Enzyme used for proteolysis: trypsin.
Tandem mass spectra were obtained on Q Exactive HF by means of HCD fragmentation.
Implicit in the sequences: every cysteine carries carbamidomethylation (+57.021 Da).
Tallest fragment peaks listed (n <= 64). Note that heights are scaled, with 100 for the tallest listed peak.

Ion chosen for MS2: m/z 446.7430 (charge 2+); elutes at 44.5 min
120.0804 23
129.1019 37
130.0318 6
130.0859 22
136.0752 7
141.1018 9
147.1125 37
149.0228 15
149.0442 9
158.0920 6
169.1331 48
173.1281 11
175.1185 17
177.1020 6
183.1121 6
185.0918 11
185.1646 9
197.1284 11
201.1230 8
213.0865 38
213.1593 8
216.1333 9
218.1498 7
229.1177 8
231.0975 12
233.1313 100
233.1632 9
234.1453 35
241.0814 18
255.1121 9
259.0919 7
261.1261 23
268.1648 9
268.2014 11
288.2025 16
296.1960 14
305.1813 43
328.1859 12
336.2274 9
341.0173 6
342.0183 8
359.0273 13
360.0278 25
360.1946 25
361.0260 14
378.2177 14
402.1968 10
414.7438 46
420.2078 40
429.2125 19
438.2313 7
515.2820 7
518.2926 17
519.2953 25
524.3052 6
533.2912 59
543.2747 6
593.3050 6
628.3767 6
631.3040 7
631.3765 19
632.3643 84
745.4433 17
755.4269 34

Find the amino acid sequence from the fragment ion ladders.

Precursor (2+) at m/z 446.7430: neutral mass 891.471 Da.

y series, read from the C-terminus, beginning at water plus a proton (19.018):
y1 147.1125: +128.0947 = K
y2 234.1453: +87.0328 = S
y3 305.1813: +71.0360 = A
y4 420.2078: +115.0265 = D
y5 533.2912: +113.0834 = L/I
y6 632.3643: +99.0731 = V
y7 745.4433: +113.0790 = L/I
The last y ion falls 147.04 short of MH+, which corresponds to M(+15.99)

For the b series, read from the N-terminus and start from a proton (1.007):
b2 261.1261: +260.1188 = a gap, perhaps L/I + M(+15.99), or P + Y
b3 360.1946: +99.0685 = V

The matching peptide is M[+15.9949]LVIDASK; 891.474 Da is its calculated mass. The steps do not tell L from I, so the letters chosen there are not shown by the ladders.

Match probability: 0.99
Marked peaks: y1-18 129.10 | y1-17 130.09 | y1 147.11 | LV-28 internal 185.16 | b2-64 197.13 | ID-28 internal 201.12 | LV internal 213.16 | y2-18 216.13 | ID internal 229.12 | a2 233.13 | y2 234.15 | b2 261.13 | b3-64 296.20 | y3 305.18 | VID internal 328.19 | b3 360.19 | y4-18 402.20 | precursor-64^2+ 414.74 | y4 420.21 | precursor-17^2+ 438.23 | y5-18 515.28 | b5-64 524.31 | y5 533.29 | y6 632.36 | y7 745.44